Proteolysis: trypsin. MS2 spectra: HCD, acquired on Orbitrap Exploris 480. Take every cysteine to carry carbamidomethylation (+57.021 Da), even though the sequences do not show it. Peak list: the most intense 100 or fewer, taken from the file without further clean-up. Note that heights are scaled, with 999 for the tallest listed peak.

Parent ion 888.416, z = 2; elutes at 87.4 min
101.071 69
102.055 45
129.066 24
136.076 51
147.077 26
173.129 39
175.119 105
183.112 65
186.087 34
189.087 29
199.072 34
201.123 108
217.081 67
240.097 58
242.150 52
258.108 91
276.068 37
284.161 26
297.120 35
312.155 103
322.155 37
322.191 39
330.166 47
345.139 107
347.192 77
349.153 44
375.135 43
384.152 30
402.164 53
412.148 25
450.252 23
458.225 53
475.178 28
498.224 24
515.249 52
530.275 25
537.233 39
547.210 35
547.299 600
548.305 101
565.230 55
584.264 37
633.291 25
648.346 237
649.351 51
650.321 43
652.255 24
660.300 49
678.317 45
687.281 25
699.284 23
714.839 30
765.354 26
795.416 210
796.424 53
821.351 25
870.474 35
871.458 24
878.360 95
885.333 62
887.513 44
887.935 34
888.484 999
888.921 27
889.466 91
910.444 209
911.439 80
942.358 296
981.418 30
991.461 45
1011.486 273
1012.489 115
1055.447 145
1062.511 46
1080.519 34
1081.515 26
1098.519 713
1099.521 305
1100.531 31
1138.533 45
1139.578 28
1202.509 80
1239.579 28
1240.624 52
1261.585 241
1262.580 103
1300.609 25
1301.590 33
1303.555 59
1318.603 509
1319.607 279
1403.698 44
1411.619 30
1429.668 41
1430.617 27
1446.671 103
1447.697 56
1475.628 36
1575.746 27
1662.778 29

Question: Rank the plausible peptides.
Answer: ISEQGYSTDFTPQFR
Certainty: 99%

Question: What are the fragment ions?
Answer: Imm-Q at 101.07, Imm-E at 102.06, Imm-Y at 136.08, a2 at 173.13, y1 at 175.12, b2-H2O at 183.11, int(QG) at 186.09, int(SE-H2O) at 199.07, b2 at 201.12, int(SE) at 217.08, int(EQ-H2O) at 240.10, int(EQ) at 258.11, b3-H2O at 312.16, y2 at 322.19, b3 at 330.17, int(SEQ) at 345.14, int(QGY) at 349.15, int(SEQG) at 402.16, y3 at 450.25, b4 at 458.23, b5-NH3 at 498.22, b5 at 515.25, y4-NH3 at 530.28, y4 at 547.30, y4+i at 548.31, y5 at 648.35, y5+i at 649.35, b6-H2O at 660.30, b6 at 678.32, y12-H2O(2+) at 714.84, b7 at 765.35, y6 at 795.42, y6+i at 796.42, y7 at 910.44, y7+i at 911.44, b9 at 981.42, y8 at 1011.49, y8+i at 1012.49, y9-H2O at 1080.52, y9-H2O+i at 1081.52, y9 at 1098.52, y9+i at 1099.52, y9+2i at 1100.53, y10 at 1261.59, y10+i at 1262.58, y11-H2O at 1300.61, y11-NH3 at 1301.59, y11 at 1318.60, y11+i at 1319.61, y12 at 1446.67
Probable co-eluting peptide: STNGDTFLGGEDFDM[Oxidation]R [z=2] - b2 at 189.09, y2 at 322.16, b5 at 475.18, y8 at 942.36, y9 at 1055.45, y10 at 1202.51